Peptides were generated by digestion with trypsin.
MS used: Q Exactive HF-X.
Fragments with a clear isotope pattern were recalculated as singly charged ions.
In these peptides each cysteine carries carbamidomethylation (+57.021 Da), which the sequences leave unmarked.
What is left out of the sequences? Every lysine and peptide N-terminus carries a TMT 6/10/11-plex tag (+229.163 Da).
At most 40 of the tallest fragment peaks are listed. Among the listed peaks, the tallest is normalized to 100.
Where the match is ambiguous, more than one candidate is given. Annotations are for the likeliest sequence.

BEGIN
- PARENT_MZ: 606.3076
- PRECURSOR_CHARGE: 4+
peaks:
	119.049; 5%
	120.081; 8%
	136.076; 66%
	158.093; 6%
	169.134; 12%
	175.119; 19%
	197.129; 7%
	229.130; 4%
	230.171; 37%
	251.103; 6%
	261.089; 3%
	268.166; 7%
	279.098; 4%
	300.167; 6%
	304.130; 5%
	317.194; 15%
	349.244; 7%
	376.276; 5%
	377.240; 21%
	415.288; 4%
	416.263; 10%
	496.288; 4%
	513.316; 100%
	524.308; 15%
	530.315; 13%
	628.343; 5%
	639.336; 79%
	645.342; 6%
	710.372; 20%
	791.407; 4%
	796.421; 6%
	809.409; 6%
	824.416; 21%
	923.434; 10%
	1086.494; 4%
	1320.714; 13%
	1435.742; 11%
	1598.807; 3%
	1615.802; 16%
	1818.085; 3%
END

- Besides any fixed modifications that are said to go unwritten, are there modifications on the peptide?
  None to report.

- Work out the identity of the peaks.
  y1 175.119
y3 317.194
y4 416.263
y5 513.316
y6 628.343
y7 791.407
y10 1320.714
y11 1435.742
y12 1598.807
b1 377.240
b2 524.308
b3 639.336
b4 710.372
b5 824.416
y1-17 158.093
y2-17 229.130
y3-17 300.167
y5-17 496.288
a1 349.244
a5 796.421
internal PV-28 169.134
internal PV 197.129
internal YD-28 251.103
internal PVA 268.166
internal YD 279.098
internal GK 415.288
internal DGK 530.315
internal DGKD 645.342
imm(F) 120.081
imm(Y) 136.076
tag ion 230.171

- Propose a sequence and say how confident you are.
  FFDANYDGKDYDPVAAR, 0.99